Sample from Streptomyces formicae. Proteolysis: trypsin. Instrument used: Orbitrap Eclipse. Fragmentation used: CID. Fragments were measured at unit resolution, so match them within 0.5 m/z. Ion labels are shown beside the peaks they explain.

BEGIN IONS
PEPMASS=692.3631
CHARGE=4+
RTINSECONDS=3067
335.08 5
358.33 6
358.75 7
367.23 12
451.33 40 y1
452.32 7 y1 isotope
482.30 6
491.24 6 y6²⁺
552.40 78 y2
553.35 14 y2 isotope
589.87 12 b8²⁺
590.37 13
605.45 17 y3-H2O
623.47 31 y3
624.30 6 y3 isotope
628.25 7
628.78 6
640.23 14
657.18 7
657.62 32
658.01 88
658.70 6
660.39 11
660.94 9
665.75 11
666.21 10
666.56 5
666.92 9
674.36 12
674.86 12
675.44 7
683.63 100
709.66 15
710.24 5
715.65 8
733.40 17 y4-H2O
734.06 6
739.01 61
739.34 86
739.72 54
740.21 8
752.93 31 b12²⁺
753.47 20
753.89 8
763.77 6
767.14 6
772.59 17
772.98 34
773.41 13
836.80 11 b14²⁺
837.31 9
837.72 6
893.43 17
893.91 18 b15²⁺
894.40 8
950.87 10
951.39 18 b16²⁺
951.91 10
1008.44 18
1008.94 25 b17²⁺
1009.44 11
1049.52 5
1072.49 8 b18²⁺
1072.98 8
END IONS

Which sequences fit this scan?
- (tmtpro)-C(cam)TTSNPGRPAGTPALDDQATK(tmtpro) (confidence 0.99)